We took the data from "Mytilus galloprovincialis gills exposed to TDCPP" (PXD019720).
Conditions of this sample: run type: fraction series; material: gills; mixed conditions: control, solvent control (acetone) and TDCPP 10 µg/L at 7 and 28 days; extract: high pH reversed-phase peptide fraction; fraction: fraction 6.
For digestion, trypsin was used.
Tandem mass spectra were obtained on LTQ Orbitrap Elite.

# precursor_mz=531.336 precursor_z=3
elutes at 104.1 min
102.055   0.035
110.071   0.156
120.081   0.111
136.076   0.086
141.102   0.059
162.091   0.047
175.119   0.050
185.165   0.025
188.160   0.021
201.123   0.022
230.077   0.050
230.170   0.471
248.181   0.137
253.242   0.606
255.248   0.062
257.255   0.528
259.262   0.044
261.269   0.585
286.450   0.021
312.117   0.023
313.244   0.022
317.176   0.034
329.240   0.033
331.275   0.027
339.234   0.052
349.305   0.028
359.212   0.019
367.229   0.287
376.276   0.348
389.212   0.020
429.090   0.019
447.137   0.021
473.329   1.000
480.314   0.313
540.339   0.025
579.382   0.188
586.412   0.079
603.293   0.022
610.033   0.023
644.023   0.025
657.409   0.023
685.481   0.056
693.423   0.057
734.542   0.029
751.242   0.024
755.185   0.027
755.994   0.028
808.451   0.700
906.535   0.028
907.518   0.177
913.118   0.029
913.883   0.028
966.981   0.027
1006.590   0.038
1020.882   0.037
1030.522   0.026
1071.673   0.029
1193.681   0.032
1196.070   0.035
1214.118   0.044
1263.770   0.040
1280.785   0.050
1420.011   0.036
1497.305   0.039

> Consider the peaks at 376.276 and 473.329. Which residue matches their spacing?
Gap of 97.053 observed, consistent with residue mass 97.053 for proline (P).

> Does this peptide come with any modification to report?
Yes, record a TMT 6/10/11-plex tag on the N-terminus and a TMT 6/10/11-plex tag on K10.

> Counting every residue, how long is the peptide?
10 residues in total.

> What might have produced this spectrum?
[TMT6plex]-HLVNDVVIPK[TMT6plex]
Probability correct: 0.99
Other candidates: none found

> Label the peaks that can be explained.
{"immonium H": 110.071, "internal ND": 230.077, "cleaved tag": 230.170, "a1": 339.234, "b1": 367.229, "y1": 376.276, "y2": 473.329, "b2": 480.314, "b3": 579.382, "y3": 586.412, "y4": 685.481, "b4": 693.423, "b5": 808.451, "b6": 907.518, "b7": 1006.590}

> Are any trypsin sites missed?
No missed sites.